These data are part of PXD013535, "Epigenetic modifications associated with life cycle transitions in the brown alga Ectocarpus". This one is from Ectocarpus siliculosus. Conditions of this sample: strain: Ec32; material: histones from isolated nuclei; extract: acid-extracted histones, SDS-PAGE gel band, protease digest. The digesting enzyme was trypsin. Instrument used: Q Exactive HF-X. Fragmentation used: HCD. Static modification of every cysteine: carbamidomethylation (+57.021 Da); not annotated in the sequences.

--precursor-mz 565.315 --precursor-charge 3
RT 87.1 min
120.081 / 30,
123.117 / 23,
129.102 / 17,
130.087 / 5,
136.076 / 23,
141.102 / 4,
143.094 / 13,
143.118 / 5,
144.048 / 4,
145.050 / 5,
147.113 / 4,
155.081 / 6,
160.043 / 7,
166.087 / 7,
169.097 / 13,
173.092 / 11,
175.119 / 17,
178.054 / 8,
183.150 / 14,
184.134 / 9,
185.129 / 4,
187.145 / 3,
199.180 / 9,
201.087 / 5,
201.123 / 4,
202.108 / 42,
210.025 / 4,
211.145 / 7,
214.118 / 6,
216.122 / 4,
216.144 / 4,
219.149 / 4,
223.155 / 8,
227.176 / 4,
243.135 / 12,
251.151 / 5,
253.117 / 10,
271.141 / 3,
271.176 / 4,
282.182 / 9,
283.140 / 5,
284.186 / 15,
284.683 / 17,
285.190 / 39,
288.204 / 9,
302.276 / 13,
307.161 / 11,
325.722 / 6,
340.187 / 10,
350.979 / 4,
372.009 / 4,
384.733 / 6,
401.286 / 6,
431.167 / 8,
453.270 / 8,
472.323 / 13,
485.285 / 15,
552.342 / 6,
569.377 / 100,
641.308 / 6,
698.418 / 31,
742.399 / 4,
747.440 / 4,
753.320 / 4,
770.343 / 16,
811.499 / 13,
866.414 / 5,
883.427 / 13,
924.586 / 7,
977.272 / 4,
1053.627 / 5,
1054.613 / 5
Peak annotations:
ion	m/z
y1 +R	175.119
y2 +L	288.204
y3 +I	401.286
y4 +A	472.323
y5 +P	569.377
y5²⁺	285.190
y6 +E	698.418
y7 +L	811.499
y8 +L	924.586
y9 +E	1053.627
b2 +VN	214.118
b3 +G	271.141
b4 +C	431.167
b6 +PI	641.308
b7 +E	770.343
b8 +L	883.427
y2-NH3	271.176
y5-NH3	552.342
b7-NH3	753.320
b8-NH3	866.414
int(PAI)	282.182
int(PIE)	340.187
int(PIEL)	453.270
Best hit: VNGCPIELLEPAILR
Confidence in the match: confident
PTMs: only the fixed ones; Calculated mass: 1692.9233 Da; Matched intensity: 43%; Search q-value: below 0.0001; Protein match: 40S ribosomal protein S16 (Esi_0188_0002, D7FPA4); Residues: 34-48; Taxon: Ectocarpus siliculosus; Observed mass: 1692.923 Da; Order not fixed by the main ion series: V1-N2, P5-I6